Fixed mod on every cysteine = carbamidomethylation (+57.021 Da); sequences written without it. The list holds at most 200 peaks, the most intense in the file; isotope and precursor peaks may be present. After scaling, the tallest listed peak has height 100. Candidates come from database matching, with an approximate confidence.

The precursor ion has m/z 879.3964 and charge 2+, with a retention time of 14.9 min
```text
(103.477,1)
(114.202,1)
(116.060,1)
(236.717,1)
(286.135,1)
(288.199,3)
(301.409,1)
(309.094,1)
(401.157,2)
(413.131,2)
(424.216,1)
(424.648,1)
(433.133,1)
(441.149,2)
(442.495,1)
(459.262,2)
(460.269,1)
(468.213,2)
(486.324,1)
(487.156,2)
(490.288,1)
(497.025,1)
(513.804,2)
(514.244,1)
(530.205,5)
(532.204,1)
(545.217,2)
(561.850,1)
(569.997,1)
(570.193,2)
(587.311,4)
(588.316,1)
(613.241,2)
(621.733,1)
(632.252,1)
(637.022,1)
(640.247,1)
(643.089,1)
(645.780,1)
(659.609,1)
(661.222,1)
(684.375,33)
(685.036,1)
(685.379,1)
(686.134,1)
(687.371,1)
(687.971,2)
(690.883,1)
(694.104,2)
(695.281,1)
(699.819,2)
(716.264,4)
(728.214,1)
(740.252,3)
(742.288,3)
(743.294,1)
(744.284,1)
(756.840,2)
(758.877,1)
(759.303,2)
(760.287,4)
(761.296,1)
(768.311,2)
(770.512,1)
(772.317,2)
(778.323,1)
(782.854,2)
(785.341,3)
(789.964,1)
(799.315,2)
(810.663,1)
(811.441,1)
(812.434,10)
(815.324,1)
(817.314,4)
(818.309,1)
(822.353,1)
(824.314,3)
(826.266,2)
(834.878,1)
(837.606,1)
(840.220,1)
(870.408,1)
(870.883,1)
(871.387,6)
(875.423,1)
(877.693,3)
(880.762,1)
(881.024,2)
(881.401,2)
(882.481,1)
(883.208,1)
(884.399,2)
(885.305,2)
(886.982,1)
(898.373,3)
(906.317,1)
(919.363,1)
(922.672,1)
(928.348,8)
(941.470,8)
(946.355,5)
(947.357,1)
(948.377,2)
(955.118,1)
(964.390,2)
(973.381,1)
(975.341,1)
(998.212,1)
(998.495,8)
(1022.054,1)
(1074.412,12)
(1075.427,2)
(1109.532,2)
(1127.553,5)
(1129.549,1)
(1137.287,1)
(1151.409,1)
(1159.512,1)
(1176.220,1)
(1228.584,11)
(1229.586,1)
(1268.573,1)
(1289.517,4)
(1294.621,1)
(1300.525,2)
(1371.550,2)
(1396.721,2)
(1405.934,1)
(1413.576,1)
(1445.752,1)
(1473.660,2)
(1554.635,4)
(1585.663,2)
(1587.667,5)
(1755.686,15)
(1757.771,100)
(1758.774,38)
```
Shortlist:
- AVDDETEGEQPGANGLR, 99%
Modified residues: none
Chemical formula: C70H112N22O31
Theoretical neutral mass: 1756.7864 Da
Matched intensity: 68%
Backbone bonds with an ion: 13 of 16
Protein: DUF21-domain-containing protein (PDIGIT_LOCUS4987, A0A9W4XHC2)
Location: 515-531
Organism: Periconia digitata
Measured neutral mass: 1756.778 Da
Order not fixed by the main ion series: A1-V2, G12-A13, L16-R17
Peak identities:
m/z 288.199: y2
m/z 459.262: y4
m/z 587.311: y6
m/z 684.375: y7
m/z 812.434: y8
m/z 941.470: y9
m/z 998.495: y10
m/z 1127.553: y11
m/z 1228.584: y12
m/z 1587.667: y15
m/z 286.135: b3
m/z 401.157: b4
m/z 530.205: b5
m/z 760.287: b7
m/z 817.314: b8
m/z 946.355: b9
m/z 1074.412: b10
m/z 1413.576: b14
m/z 1109.532: y11-H2O
m/z 785.341: y15-H2O^2+
m/z 834.878: y16-H2O^2+
m/z 613.241: b6-H2O
m/z 742.288: b7-H2O
m/z 799.315: b8-H2O
m/z 928.348: b9-H2O
m/z 870.883: prec-NH3^2+
m/z 1757.771: prec
m/z 460.269: y4 isotope
m/z 588.316: y6 isotope
m/z 685.379: y7 isotope
m/z 743.294: b7-H2O isotope
m/z 761.296: b7 isotope
m/z 947.357: b9 isotope
m/z 1229.586: y12 isotope
m/z 1758.774: prec isotope

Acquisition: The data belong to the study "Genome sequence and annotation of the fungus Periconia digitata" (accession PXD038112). Sample species: Periconia digitata. The peptides result from digestion with trypsin. Instrument | timsTOF Pro.